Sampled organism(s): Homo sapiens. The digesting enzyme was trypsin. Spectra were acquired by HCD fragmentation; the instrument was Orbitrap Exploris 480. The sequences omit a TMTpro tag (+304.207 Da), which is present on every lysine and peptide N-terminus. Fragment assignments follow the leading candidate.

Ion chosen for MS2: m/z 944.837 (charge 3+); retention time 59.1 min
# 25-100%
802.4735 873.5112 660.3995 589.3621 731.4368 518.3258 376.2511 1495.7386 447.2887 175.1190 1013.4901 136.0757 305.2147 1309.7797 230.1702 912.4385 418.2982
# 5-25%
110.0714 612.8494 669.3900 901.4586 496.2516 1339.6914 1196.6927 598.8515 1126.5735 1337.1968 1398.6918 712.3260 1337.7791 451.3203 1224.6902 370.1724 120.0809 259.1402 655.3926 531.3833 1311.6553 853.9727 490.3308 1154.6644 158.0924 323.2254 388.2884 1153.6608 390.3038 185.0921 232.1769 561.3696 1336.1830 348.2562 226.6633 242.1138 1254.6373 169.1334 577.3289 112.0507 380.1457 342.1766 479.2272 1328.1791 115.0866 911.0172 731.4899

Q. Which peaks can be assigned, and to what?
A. 175.12 y1 +R, 496.25 y4 +YAS, 712.33 y6 +SE, 912.44 y8 +SL, 1013.49 y9 +T, 1126.57 y10 +L, 1254.64 y11 +Q, 1311.66 y12 +G, 1398.69 y13 +S, 1495.74 y14 +P, 418.30 b1 +L, 531.38 b2 +L, 1153.66 b7, 577.33 b7++, 1224.69 b8 +A, 612.85 b8++, 1337.78 b9 +L, 669.39 b9++, 853.97 b13++, 158.09 y1-NH3, 479.23 y4-NH3, 390.30 a1, 1196.69 a8, 1309.78 a9, 242.11 internal-PSG, 370.17 internal-PSGQ, 380.15 internal-YES, 136.08 Y immonium, 305.21 intact tag, 1154.66 b7 iso1

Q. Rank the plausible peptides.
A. LLRYESSALPSGQLTSLSEYASR [firm]

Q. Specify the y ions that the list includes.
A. y1, y4, y6, y8, y9, y10, y11, y12, y13 and y14.

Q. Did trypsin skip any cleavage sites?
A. No cut occurred after R3, so the count is 1.